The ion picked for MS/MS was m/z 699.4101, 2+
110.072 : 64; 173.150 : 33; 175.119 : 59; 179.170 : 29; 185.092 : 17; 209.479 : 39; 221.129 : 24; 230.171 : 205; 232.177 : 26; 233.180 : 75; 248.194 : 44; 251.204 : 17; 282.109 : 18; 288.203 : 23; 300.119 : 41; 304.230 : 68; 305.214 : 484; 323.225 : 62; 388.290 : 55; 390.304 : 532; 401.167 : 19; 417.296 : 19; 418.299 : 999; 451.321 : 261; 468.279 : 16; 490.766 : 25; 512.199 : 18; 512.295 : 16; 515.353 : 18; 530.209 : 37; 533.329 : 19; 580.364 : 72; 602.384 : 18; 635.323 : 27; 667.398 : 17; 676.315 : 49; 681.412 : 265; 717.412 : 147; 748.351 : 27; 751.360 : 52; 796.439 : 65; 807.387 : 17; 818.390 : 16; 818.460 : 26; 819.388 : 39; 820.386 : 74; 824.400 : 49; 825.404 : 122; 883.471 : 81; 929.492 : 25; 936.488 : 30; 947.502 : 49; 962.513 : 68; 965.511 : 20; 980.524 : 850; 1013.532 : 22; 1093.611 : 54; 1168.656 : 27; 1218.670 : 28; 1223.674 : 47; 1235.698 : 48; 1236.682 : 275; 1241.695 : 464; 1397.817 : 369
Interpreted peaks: y1 +K[+304.2071] at 451.321, y2 +E at 580.364, y3 +T at 681.412, y4 +D at 796.439, y5 +S at 883.471, y6 +P at 980.524, y6++ at 490.766, b1 +[+304.2071]-L at 418.299, b2 +P at 515.353, b3 +S at 602.384, b4 +D at 717.412, b5 +T at 818.460, b6 +E at 947.502, y6-H2O at 962.513, b6-H2O at 929.492, a1 at 390.304, p at 1397.817, int. PS at 185.092, int. PSD-H2O at 282.109, int. PSD at 300.119, int. PSDT at 401.167, int. PSDTE at 530.209, whole tag at 305.214
Best candidate: [+304.2071]-LPSDTEK[+304.2071]
ID confidence: 99%
PTMs: a TMTpro tag on the N-terminus and a TMTpro tag on K7
Molecular formula: C49[13C]14H106N10[15N]4O20
Monoisotopic mass: 1396.8059 Da
Precursor mass error: -0.2 ppm
Source protein: Reticulon-4 (RTN4, Q9NQC3)
Position in protein: 981-987
Measured neutral mass: 1396.806 Da
Residues whose order the peaks leave open: none

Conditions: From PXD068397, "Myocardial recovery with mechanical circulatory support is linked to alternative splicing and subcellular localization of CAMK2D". The sample is from Homo sapiens. The protease used was trypsin. Note that the instrument was Q Exactive HF-X. The peak lists were processed by MaxQuant, which moves fragments of known charge to their 1+ m/z.